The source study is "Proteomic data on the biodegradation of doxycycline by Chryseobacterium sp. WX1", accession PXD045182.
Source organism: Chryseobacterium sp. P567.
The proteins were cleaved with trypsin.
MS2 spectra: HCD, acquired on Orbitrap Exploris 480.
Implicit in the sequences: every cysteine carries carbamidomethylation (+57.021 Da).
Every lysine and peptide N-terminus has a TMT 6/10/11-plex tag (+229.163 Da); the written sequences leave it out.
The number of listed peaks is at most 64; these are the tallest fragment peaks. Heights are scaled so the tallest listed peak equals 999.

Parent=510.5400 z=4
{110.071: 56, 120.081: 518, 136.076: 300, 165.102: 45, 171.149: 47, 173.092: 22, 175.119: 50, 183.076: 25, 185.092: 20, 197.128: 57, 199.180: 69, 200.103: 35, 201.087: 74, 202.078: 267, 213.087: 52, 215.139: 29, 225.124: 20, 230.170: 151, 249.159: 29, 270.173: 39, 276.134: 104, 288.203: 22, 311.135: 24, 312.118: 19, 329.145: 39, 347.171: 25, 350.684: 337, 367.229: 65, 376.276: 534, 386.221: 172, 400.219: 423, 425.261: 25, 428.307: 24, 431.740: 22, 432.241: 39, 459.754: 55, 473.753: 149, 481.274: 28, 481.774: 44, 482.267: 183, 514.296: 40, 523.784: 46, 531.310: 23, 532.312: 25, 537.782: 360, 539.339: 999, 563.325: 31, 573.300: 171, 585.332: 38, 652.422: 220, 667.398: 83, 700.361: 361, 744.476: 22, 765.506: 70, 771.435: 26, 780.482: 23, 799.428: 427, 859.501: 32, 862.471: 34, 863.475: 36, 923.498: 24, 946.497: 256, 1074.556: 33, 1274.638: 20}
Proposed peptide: HFADVFQAELIYK, leaning, 65% / HFADVFQAELLYK, doubtful, 35%
I/L variants: identical fragment masses.
Explained peaks (best match):
mz,ion
110.071,imm(H)
120.081,imm(F)
136.076,imm(Y)
173.092,int. AE-CO
183.076,int. AE-H2O
200.103,int. QA
201.087,int. AE
230.170,cleaved tag
270.173,y2++
276.134,int. FQ
311.135,int. QAE-H2O
329.145,int. QAE
347.171,int. FQA
350.684,b4++
367.229,b1
376.276,y1
400.219,b5++
473.753,b6++
514.296,b2
537.782,b7++
539.339,y2
573.300,b8++
585.332,b3
652.422,y3
700.361,b4
765.506,y4
771.435,a5
799.428,b5
946.497,b6
1074.556,b7
1274.638,b9